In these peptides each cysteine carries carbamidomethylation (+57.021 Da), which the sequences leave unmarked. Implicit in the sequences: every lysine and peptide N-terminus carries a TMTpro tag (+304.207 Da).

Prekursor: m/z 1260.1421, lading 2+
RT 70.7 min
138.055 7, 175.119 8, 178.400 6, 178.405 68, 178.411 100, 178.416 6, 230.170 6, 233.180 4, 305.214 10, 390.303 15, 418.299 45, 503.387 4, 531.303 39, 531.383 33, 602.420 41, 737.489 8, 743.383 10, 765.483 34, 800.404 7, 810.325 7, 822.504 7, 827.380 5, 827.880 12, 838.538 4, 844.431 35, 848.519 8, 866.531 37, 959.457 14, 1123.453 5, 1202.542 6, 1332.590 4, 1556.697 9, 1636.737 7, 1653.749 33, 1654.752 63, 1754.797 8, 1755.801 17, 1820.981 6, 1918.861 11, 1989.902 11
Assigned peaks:
mz,ion
175.119,y_1
305.214,tag ion
390.303,a_1
418.299,b_1
503.387,a_2
531.303,y_4
531.383,b_2
602.420,b_3
737.489,a_4
743.383,y_6
765.483,b_4
827.380,y_14++
838.538,a_5
844.431,y_7
848.519,b_5-H2O
866.531,b_5
959.457,y_8
1202.542,y_10
1556.697,y_13
1636.737,y_14-NH3
1653.749,y_14
1654.752,y_14 13C
1754.797,y_15
Leading candidate: LLAYTPPQEQDDTPDWVAR
Confidence: secure
Molecular formula: C107[13C]7H172N26[15N]2O36 | Error: +1.3 ppm | Share of listed intensity explained: 63% | Backbone bonds with an ion: 12 of 18 | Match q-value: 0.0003 | Taxon: Homo sapiens | Precursor neutral mass: 2518.270 Da | Order taken from the database: P7-E9, Q10-D11, P14-D15, W16-A18

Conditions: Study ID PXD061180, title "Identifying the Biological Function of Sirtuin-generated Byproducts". The origin of the sample is Homo sapiens. The protease here was trypsin. MS instrument: Orbitrap Fusion Lumos | fragmentation: HCD.